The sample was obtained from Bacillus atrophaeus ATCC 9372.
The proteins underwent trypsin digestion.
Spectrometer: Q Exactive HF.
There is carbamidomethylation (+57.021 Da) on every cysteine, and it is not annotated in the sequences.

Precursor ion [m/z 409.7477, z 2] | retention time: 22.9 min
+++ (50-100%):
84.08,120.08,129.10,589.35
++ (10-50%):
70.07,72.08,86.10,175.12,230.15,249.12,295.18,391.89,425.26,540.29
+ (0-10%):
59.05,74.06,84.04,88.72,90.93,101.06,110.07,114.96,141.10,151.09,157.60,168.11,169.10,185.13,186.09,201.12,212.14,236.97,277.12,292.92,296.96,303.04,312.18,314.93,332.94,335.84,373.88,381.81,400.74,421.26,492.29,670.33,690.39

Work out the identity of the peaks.
70.07 is Imm-P; 72.08 is Imm-V; 74.06 is Imm-T; 84.08 is Imm-K-NH3; 120.08 is Imm-F; 141.10 is PA-CO internal; 169.10 is PA internal; 175.12 is y_1; 212.14 is b_2-H2O; 230.15 is b_2; 295.18 is y_5++; 400.74 is parent-H2O++; 421.26 is y_3; 492.29 is y_4; 589.35 is y_5; 690.39 is y_6

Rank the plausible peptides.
{"KTPAFVR": 0.99}